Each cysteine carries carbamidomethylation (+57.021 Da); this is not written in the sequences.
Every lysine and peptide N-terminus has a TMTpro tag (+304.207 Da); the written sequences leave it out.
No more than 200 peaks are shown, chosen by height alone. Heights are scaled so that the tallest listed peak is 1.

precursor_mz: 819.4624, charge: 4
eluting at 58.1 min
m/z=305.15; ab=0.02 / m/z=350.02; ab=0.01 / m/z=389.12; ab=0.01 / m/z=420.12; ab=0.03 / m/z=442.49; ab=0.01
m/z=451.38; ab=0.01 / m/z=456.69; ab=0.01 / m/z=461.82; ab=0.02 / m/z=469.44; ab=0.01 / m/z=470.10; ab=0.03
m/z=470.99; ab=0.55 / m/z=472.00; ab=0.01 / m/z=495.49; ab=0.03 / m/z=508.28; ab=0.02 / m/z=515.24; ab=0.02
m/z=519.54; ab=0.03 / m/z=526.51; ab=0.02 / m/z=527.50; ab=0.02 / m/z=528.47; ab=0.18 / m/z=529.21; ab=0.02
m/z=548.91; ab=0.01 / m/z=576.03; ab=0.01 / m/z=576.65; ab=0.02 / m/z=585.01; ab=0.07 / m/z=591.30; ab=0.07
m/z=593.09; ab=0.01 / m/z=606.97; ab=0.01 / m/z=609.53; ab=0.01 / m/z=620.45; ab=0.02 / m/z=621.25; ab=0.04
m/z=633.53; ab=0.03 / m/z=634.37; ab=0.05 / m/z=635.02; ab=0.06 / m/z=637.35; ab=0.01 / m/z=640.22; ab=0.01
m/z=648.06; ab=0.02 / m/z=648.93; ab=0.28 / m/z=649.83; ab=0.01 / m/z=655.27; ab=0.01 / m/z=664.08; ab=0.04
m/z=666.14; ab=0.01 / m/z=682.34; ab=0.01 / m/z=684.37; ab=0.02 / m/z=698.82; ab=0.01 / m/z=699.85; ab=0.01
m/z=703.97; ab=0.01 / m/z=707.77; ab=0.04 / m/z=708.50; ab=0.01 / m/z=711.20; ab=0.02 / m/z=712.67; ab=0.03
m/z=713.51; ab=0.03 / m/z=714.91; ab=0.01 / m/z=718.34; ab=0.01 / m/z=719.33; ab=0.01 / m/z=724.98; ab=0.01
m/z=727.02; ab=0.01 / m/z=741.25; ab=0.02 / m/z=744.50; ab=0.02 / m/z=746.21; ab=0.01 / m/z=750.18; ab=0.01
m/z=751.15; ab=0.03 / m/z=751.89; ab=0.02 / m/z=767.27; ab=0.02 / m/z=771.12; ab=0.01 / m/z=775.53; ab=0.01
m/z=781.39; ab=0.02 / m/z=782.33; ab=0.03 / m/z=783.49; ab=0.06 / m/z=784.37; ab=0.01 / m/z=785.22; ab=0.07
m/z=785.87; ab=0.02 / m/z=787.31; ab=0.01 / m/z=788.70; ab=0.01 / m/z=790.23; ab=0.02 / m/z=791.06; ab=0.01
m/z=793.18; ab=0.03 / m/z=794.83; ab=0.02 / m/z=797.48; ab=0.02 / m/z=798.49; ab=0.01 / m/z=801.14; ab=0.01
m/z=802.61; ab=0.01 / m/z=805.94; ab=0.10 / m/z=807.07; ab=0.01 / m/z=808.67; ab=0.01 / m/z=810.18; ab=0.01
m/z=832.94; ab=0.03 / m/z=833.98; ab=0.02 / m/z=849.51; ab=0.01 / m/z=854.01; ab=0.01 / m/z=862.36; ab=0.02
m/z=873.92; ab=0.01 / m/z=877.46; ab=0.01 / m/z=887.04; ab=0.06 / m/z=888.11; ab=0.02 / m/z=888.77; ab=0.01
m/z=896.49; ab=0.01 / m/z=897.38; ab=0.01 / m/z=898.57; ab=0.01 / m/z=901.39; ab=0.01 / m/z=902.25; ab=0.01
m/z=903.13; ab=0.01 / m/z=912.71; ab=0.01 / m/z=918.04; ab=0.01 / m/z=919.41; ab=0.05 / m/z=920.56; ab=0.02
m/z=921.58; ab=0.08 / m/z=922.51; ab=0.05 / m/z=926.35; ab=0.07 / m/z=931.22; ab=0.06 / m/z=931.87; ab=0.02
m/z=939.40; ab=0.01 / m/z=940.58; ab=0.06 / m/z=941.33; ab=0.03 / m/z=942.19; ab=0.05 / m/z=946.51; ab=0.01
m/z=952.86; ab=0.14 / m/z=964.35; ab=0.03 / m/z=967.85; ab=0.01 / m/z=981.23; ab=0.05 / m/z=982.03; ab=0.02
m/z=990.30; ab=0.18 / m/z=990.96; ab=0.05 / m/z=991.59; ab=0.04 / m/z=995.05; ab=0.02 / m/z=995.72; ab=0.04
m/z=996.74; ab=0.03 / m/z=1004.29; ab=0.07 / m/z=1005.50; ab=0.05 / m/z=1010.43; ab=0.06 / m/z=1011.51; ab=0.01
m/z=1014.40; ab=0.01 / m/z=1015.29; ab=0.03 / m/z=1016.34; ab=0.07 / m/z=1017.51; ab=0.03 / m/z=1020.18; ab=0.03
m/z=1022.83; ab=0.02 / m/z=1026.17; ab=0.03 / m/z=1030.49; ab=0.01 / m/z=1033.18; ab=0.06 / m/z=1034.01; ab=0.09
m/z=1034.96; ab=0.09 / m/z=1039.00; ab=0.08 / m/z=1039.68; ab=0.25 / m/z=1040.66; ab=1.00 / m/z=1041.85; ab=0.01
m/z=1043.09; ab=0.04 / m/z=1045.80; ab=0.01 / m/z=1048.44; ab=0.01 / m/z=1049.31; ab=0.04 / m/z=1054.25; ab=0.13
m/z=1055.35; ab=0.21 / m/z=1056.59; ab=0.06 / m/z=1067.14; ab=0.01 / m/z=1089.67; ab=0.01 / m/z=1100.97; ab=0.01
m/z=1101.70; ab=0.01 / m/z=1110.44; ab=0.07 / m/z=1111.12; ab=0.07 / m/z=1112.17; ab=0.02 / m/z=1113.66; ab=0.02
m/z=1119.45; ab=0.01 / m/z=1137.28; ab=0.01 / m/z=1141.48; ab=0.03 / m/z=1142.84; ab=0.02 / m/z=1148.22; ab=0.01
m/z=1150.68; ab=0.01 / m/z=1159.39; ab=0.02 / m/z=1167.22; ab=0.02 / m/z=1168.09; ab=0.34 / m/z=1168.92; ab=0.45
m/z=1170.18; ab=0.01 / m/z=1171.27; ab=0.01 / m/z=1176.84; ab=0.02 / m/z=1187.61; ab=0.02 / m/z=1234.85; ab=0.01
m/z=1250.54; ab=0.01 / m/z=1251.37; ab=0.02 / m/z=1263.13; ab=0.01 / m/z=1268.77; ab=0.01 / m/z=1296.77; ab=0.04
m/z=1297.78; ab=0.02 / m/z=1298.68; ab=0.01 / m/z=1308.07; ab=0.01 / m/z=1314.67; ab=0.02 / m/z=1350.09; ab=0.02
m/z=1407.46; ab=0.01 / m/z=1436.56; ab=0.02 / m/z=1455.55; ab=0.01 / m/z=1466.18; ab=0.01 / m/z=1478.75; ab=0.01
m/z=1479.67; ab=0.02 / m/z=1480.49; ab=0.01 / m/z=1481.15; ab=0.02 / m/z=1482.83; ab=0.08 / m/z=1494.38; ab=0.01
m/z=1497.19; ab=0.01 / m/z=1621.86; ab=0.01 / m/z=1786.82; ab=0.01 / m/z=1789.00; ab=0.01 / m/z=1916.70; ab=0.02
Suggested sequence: DVTKEDQGEYSFVIDGKK (confidence 99%)
Theoretical neutral mass: 3273.8239 Da | Precursor mass error: -1.0 ppm | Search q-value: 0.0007 | From protein: Titin (TTN, Q8WZ42) | Protein's organism: Homo sapiens | Neutral mass: 3273.820 Da
Assignments: 420.12: b1; 470.99: y3²⁺; 528.47: y4²⁺; 648.93: b6²⁺; 805.94: b9²⁺; 832.94: y9²⁺; 931.22: b11²⁺; 940.58: y3; 952.86: y17³⁺; 990.30: y12²⁺; 1039.00: y13-H2O²⁺ or y13-NH3²⁺; 1054.25: b13²⁺; 1055.35: y4; 1168.09: b15²⁺; 1168.92: y5; 1296.77: b6; 1297.78: b6 isotope

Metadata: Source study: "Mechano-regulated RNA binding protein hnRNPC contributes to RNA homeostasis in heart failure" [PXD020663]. The biological source of the sample is Homo sapiens. Enzymatic digestion was performed using trypsin. Fragmentation was carried out by CID, with Orbitrap Fusion Lumos as the instrument. The fragment scans are low resolution (about ±0.5 m/z).